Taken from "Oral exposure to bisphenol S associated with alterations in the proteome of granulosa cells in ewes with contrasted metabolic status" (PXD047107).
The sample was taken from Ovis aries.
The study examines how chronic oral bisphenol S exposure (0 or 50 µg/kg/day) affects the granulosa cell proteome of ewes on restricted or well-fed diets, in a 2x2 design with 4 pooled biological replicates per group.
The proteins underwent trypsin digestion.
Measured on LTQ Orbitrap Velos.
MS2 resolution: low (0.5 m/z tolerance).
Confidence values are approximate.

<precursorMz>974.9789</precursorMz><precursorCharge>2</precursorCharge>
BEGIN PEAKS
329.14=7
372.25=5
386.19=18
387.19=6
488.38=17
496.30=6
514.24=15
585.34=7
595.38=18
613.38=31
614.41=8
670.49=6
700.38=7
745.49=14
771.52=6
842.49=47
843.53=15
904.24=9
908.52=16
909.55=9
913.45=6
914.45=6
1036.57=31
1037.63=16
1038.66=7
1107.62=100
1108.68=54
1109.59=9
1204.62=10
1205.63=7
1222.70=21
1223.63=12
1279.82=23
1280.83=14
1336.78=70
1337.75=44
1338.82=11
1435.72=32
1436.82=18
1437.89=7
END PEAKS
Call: AAWGKVGGN[Deamidated]AGAYGAEALER
Confidence in the match: firm, 99%
Precursor error: -0.3 ppm | Cleavages seen: 12 of 19 | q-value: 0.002 | Stretches of unproven order: G11-A12, G14-E16, A17-R20
Peak labels: 329.14: b3+, 386.19: b4+, 387.19: b4+ isotope, 488.38: y4+, 496.30: b5-H2O+, 514.24: b5+, 585.34: a6+, 595.38: b6-H2O+, 613.38: b6+, 614.41: b6+ isotope, 745.49: y7+, 842.49: b9+, 843.53: b9+ isotope, 904.24: y18++, 908.52: y8+, 909.55: y8+ isotope, 913.45: b10+, 1036.57: y10+, 1037.63: y10+ isotope, 1107.62: y11+, 1108.68: y11+ isotope, 1204.62: b13+, 1222.70: y12+, 1223.63: y12+ isotope, 1279.82: y13+, 1280.83: y13+ isotope, 1336.78: y14+, 1337.75: y14+ isotope, 1435.72: y15+, 1436.82: y15+ isotope